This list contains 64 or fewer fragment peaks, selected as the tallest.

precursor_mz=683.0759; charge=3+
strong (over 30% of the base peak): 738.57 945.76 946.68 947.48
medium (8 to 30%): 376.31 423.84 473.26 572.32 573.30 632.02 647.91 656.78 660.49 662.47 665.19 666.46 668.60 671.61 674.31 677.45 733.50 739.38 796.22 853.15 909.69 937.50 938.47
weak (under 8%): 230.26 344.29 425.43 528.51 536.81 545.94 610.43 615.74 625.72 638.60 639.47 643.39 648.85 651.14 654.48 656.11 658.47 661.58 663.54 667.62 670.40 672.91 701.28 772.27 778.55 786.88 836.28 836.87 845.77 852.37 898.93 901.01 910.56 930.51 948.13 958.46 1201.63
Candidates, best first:
#1 [TMT6plex]-NLDLSWNELK[TMT6plex]K[TMT6plex] | 99%
Modified residues: a TMT 6/10/11-plex tag on the N-terminus, a TMT 6/10/11-plex tag on K10 and a TMT 6/10/11-plex tag on K11; Elemental formula: C85[13C]12H158N19[15N]3O25; Monoisotopic mass: 2046.2082 Da; Precursor mass error: -1.1 ppm; Bond coverage: 8 of 10; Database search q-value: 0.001
Fragment ions: 376.31: y1; 733.50: y2; 423.84: y3 2+; 638.60: y6 2+; 738.57: y8 2+; 796.22: y9 2+; 344.29: b1; 572.32: b3; 772.27: b5; 958.46: b6; 1201.63: b8; 677.45: p-H2O 3+; 573.30: b3 isotope

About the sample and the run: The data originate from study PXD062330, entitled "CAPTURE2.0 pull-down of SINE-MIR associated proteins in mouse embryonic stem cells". Species sampled: Mus musculus. Conditions of this sample: strain: embryonic stem cells; material: cells; extract: CAPTURE2.0 biotin pull-down (biotinylated dCas9 with MIR-targeting sgRNAs). The enzyme used for digestion was trypsin. Spectra were recorded on Orbitrap Eclipse using CID fragmentation. Expect fragment mass errors of up to 0.5 m/z.